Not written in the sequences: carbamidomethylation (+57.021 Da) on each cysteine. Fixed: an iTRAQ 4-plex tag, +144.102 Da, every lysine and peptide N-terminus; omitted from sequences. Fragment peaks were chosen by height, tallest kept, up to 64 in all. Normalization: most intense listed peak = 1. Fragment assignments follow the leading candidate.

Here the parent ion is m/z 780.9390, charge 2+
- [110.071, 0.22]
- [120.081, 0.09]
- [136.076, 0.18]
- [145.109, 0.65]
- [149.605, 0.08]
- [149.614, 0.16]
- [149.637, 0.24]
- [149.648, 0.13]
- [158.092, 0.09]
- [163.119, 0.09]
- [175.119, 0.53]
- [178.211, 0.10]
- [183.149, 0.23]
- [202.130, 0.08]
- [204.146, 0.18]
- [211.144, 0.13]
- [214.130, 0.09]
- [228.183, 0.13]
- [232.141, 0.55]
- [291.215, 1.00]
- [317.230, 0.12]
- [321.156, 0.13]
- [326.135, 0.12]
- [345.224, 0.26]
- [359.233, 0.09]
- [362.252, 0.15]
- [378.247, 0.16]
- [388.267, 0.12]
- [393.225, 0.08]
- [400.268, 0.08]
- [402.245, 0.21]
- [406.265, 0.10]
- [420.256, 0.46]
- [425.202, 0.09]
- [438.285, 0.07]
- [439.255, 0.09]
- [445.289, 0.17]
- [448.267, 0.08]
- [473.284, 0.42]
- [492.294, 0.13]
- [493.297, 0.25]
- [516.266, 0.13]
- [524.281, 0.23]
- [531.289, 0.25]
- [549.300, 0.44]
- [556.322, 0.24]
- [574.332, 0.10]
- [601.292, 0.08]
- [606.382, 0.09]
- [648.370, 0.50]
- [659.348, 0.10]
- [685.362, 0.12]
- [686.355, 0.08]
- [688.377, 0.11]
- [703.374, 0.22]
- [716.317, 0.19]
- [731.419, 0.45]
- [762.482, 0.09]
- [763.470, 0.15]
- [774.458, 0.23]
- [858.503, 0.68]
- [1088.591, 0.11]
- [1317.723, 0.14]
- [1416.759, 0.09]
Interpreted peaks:
291.215	y1+
420.256	y2+
549.300	y3+
648.370	y4+
858.503	y6+
1088.591	y8+
232.141	b1+
345.224	b2+
473.284	b3+
574.332	b4+
703.374	b5+
402.245	y2-H2O+
531.289	y3-H2O+
556.322	b4-H2O+
685.362	b5-H2O+
204.146	a1+
317.230	a2+
445.289	a3+
183.149	internal-PI-CO
211.144	internal-PI
439.255	internal-EPIV
145.109	cleaved tag
Putative peptide: SLQTEPIVEEK
Confidence: 99%
Modified residues: only the fixed ones | Theoretical neutral mass: 1559.8650 Da | Error: -1.0 ppm | Bonds covered: 9 of 10 | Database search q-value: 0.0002 | Protein: Fibrous sheath CABYR-binding protein (Fscb, A1EGX6)

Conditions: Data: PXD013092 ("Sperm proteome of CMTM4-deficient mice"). The sample material stems from Mus musculus. Experimental condition: material: sperm; itraq mix: Cmtm4 knockout and wild type. For digestion, trypsin was used. For these measurements the instrument was Q Exactive.